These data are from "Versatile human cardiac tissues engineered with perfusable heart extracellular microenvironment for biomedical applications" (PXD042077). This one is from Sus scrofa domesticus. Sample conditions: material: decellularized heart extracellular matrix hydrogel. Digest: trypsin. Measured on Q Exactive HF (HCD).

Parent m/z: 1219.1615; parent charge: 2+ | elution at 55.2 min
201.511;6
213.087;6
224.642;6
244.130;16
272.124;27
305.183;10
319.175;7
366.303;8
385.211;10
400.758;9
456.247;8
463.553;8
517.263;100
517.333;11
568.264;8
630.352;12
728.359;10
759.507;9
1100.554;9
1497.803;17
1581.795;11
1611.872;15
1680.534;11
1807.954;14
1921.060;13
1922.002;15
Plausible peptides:
- [+57.0215]-DVLATNGVIHFIDELLIPDSAK - 0.35
Precursor neutral mass: 2436.308 Da
Annotated peaks:
ion	m/z
y5	517.263
b2	272.124
y13	1497.803
a2	244.130
b16	1807.954
b17	1921.060
y6	630.352
b14	1581.795
y3	305.183
b3	385.211
b7	728.359
b4	456.247
int. PD	213.087